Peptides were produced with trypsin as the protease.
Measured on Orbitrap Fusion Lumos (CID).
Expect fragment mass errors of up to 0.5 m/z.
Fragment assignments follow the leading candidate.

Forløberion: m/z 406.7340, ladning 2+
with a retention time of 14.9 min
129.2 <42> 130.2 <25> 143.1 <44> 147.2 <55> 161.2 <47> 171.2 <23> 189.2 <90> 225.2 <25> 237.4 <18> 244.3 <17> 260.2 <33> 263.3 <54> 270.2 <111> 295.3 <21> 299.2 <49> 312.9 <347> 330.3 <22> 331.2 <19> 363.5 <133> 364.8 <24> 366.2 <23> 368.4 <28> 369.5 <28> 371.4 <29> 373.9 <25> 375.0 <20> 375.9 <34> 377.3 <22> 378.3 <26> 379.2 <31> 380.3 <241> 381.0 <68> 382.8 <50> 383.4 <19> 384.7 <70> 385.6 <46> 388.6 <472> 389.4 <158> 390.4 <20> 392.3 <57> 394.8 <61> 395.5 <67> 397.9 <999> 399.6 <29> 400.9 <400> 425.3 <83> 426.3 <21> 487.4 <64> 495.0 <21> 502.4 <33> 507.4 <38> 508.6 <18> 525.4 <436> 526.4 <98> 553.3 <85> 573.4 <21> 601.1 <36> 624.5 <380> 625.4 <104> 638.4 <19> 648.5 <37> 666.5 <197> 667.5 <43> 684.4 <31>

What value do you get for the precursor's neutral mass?
811.453 Da, i.e. (m/z − 1.00728) × 2.

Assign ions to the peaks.
147.2 is y1 +K, 525.4 is y5, 624.5 is y6 +V, 312.9 is y6 2+, 363.5 is y7 2+ +T, 189.2 is b2 +ST, 425.3 is b4 +VH, 553.3 is b6 +GA, 666.5 is b7 +L, 129.2 is y1-H2O, 171.2 is b2-H2O, 270.2 is b3-H2O, 648.5 is b7-H2O, 161.2 is a2, 397.9 is parent-H2O 2+, 426.3 is b4 iso1, 526.4 is y5 iso1, 625.4 is y6 iso1, 667.5 is b7 iso1

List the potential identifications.
STVHGALK
Reliability: 0.99

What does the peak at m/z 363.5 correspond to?
m/z 363.5, ion y7 2+, the last 7 residues (TVHGALK), charge 2+.

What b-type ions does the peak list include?
b2, b4, b6 and b7.

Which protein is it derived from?
Wolframin (Wfs1, P56695), residues 869 to 876.